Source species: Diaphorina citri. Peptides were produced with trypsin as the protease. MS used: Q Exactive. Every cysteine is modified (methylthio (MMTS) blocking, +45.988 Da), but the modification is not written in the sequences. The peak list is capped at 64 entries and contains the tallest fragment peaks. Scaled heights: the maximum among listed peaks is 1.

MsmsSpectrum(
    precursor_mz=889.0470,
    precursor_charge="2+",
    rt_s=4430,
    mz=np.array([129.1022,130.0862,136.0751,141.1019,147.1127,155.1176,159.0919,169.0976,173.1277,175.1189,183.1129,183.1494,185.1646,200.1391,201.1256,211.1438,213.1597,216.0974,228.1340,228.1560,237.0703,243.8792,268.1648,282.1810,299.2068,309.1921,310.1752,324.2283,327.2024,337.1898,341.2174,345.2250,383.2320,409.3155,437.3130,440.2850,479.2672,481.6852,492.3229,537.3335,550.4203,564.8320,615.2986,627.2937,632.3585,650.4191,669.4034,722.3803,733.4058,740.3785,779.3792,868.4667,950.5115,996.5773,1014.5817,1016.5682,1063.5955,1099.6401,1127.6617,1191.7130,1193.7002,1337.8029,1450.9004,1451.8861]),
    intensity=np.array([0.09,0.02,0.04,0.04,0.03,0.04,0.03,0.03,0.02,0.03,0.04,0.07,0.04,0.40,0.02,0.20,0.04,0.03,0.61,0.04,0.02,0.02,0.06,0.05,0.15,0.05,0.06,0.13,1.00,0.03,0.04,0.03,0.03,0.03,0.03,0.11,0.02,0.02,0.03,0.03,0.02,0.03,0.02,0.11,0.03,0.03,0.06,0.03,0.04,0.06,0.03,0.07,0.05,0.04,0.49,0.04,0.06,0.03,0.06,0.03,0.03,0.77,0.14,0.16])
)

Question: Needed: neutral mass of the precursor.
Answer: With 1.00728 as the proton mass, (m/z − 1.00728) × 2 = 1776.079 Da.

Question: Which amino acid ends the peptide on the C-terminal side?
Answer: Lysine, i.e. K.

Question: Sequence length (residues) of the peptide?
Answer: 16 residues long.

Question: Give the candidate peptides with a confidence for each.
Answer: NLVLPLIPALTEDLKK (0.99)

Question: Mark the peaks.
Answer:
129.1022 → y1-H2O
130.0862 → y1-NH3
141.1019 → int. PA-CO
147.1127 → y1
169.0976 → int. PA
183.1494 → int. LP-CO
185.1646 → int. LV-CO
200.1391 → a2
211.1438 → int. LP
213.1597 → int. LV
228.1340 → b2
282.1810 → int. IPA
299.2068 → a3
309.1921 → b3-H2O
310.1752 → b3-NH3
324.2283 → int. LPL
327.2024 → b3
437.3130 → int. LPLI
440.2850 → b4
537.3335 → b5
627.2937 → int. PALTED
632.3585 → y5
650.4191 → b6
669.4034 → y12(2+)
733.4058 → y6
996.5773 → y9-H2O
1014.5817 → y9
1127.6617 → y10
1337.8029 → y12
1450.9004 → y13

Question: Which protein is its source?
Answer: LOW QUALITY PROTEIN: apolipophorins-like (LOC103505251, A0A3Q0IJI9), residues 2846 to 2861.

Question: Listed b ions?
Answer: b2, b3, b4, b5 and b6.